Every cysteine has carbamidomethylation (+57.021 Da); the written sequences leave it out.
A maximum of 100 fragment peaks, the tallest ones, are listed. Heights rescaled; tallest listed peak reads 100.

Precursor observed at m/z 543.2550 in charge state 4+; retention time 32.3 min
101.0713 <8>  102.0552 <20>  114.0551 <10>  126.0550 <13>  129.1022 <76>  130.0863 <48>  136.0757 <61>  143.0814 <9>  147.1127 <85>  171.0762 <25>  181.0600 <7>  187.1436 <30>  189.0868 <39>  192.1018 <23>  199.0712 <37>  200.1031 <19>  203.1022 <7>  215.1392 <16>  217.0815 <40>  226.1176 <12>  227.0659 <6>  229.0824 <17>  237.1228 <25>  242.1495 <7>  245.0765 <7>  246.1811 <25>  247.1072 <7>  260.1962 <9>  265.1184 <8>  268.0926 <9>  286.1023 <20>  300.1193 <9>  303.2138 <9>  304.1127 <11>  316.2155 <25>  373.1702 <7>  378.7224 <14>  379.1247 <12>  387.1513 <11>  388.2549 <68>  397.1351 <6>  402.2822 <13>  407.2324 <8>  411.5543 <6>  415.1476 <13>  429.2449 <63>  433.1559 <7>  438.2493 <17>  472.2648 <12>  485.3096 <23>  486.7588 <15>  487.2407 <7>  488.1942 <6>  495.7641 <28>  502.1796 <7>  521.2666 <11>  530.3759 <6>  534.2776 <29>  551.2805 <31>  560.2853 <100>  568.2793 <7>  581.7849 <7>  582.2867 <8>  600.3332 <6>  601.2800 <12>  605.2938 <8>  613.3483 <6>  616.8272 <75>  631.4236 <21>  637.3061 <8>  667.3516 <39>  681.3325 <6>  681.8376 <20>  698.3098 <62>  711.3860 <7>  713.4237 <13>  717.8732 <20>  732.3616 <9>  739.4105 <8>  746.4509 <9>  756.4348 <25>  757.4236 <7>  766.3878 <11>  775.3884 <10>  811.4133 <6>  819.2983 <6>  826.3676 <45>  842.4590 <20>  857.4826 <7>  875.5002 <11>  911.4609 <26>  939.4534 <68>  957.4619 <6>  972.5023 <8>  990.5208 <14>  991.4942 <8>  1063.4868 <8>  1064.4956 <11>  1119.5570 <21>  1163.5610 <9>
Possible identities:
* ESSESTN[+0.9840]TTIEDEDTKVRK (98%)
Formula: C86H144N24O41
Monoisotopic mass: 2168.9921 Da
Intensity explained: 52%
Measured neutral mass: 2168.991 Da
Stretches of unproven order: E1-S2, S5-T6
Matched peaks: a1 102.0552; y1-H2O 129.1022; y1-NH3 130.0863; y1 147.1127; int TI-CO 187.1436; a2 189.0868; b2-H2O 199.0712; int TT 203.1022; int TI 215.1392; b2 217.0815; int ED-H2O 227.0659; int ED 245.0765; b3-H2O 286.1023; y2 303.2138; b3 304.1127; y5 2+ 316.2155; y3 402.2822; y10 3+ 411.5543; b4-H2O 415.1476; y7-H2O 2+ 429.2449; b4 433.1559; y7 2+ 438.2493; y8-H2O 2+ 486.7588; y8 2+ 495.7641; b5-H2O 502.1796; y4 530.3759; y9-H2O 2+ 551.2805; y9 2+ 560.2853; y10 2+ 616.8272; y5 631.4236; y11 2+ 667.3516; y12 2+ 717.8732; y6 746.4509; y13-H2O 2+ 766.3878; y13 2+ 775.3884; b8-H2O 819.2983; y7-H2O 857.4826; y7 875.5002; y8-H2O 972.5023; y8 990.5208; y9 1119.5570

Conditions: The sample comes from Homo sapiens. Experimental condition: material: brain; extract: sarkosyl-insoluble fraction; clinical group: Parkinson's disease; method: label-free LC-MS/MS, Q Exactive Plus. The enzyme used for digestion was trypsin. Fragmentation type: HCD.